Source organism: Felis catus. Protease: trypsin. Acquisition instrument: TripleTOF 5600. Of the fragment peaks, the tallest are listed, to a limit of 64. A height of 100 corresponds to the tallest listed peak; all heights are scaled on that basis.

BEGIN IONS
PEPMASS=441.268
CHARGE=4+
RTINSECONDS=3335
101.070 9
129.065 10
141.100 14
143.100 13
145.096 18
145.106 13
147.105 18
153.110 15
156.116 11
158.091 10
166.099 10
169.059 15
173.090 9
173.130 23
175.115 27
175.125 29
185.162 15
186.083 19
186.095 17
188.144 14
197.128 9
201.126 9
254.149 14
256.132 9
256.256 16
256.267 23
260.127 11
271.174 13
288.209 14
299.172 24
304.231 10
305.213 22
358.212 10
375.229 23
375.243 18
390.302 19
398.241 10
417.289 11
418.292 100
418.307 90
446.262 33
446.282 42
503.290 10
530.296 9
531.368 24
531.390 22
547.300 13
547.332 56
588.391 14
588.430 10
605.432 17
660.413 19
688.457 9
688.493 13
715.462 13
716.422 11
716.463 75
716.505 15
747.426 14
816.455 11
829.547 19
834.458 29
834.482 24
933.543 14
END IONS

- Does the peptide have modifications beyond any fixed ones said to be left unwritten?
  Yes, the following: an iTRAQ 8-plex tag on the N-terminus.

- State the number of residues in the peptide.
  A total of 14 residues.

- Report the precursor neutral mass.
  The calculation (m/z − 1.00728) × 4 returns 1761.043 Da.

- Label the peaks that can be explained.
  375.229 -> y3+ +SLR | 660.413 -> y6+ +ITA | 747.426 -> y7+ +S | 834.458 -> y8+ +S | 933.543 -> y9+ +V | 418.292 -> b1+ +(+304.21)-L | 531.390 -> b2+ +I | 588.391 -> b3+ +G | 716.463 -> b4+ +Q | 829.547 -> b5+ +I | 158.091 -> y1-NH3+ | 271.174 -> y2-NH3+ | 358.212 -> y3-NH3+ | 530.296 -> y5-NH3+ | 816.455 -> y8-H2O+ | 390.302 -> a1+ | 299.172 -> int. IGQ | 398.241 -> int. GQIV | 101.070 -> Q immonium | 305.213 -> intact tag

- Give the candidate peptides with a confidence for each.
  (+304.21)-LIGQIVSSITASLR [90%]

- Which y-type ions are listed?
  y3, y6, y7, y8 and y9.

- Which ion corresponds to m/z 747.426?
  mz=747.426; ion=y7+; description=the last 7 residues (SITASLR), charge 1+

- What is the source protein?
  Tubulin alpha chain (TUBA5, A0ABI7XHG5), residues 296 to 309; number of other genes with the same peptide: 2.